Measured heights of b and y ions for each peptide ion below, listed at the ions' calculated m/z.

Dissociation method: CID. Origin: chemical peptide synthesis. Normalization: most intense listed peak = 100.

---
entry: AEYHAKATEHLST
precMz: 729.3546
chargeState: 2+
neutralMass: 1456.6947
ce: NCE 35
mz: [207.098,320.182,364.150,457.241,479.254,501.209,501.238,547.783,569.767,572.246,586.283,626.309,629.315,669.826,687.331,693.836,700.341,758.368,771.378,872.426,886.463,957.500,1001.469,1094.559,1138.528,1251.612,1257.622]
height: [1,1,1,5,1,6,6,7,23,10,2,100,24,60,4,3,4,4,3,4,7,8,7,3,5,1,1]
assignment: ["y2","y3","b3","y4","y9²⁺","b4","b9²⁺","y10²⁺","b10²⁺","b5","y5","b11²⁺","y11²⁺","b12²⁺","y6","y12²⁺","b6","y7","b7","b8","y8","y9","b9","y10","b10","b11","y11"]

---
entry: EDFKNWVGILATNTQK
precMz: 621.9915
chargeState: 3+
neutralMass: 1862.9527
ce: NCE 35
mz: [188.613,245.077,275.171,296.158,317.645,331.677,376.219,388.219,392.145,444.761,460.219,473.272,488.730,490.262,520.240,522.806,545.272,591.310,601.814,615.846,634.283,637.332,662.347,672.867,687.856,744.878,775.431,795.402,810.449,820.362,859.431,867.962,888.515,919.431,945.536,976.452,1044.605,1089.536,1202.620]
height: [2,1,2,2,1,3,7,10,4,3,7,18,5,20,5,13,48,53,100,20,2,28,70,2,36,6,31,8,6,7,20,6,4,12,15,9,1,13,1]
assignment: ["y3²⁺","b2","y2","y5²⁺","b5²⁺","y6²⁺","y3","y7²⁺","b3","y8²⁺","b7²⁺","y9²⁺","b8²⁺","y4","b4","y10²⁺","b9²⁺","y5","b10²⁺","y11²⁺","b5","b11²⁺","y6","y12²⁺","b12²⁺","b13²⁺","y7","b14²⁺","y14²⁺","b6","b15²⁺","y15²⁺","y8","b7","y9","b8","y10","b9","b10"]

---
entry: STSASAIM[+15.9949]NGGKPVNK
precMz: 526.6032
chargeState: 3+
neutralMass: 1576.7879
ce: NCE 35
mz: [189.087,229.142,261.156,276.119,293.190,347.156,350.211,360.224,407.233,434.188,457.277,480.750,505.225,537.292,561.266,572.811,585.372,616.327,618.309,642.393,651.845,659.327,695.361,716.348,765.345,813.458,1144.614]
height: [8,1,1,1,1,4,1,1,2,3,2,6,6,14,1,16,1,55,1,1,20,1,100,1,1,1,1]
assignment: ["b2","y4²⁺","y2","b3","y5²⁺","b4","y7²⁺","y3","y8²⁺","b5","y4","y9²⁺","b6","y10²⁺","b12²⁺","y11²⁺","y5","y12²⁺","b7","y6","y13²⁺","b14²⁺","y14²⁺","b15²⁺","b8","y8","y11"]

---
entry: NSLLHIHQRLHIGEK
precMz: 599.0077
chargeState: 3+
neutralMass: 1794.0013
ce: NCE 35
mz: [167.092,202.082,276.155,283.158,292.164,315.166,333.177,408.230,428.250,446.261,472.259,490.785,550.310,559.315,565.309,583.320,606.852,615.857,675.381,678.393,684.386,696.404,731.923,740.928,760.434,797.470,824.955,852.505,943.511,980.564,1099.612,1117.623,1212.696,1230.707]
height: [1,5,3,1,1,21,6,2,6,7,2,12,9,33,16,10,3,31,12,8,94,5,19,100,9,75,38,1,1,2,1,1,1,1]
assignment: ["y3²⁺","b2","y2","b5²⁺","y5²⁺","b3","y3","b7²⁺","b4","y4","b8²⁺","y8²⁺","b9²⁺","y9²⁺","b5","y5","b10²⁺","y10²⁺","b11²⁺","b6","y11²⁺","y6","b12²⁺","y12²⁺","b13²⁺","y13²⁺","b14²⁺","y7","b8","y8","b9","y9","b10","y10"]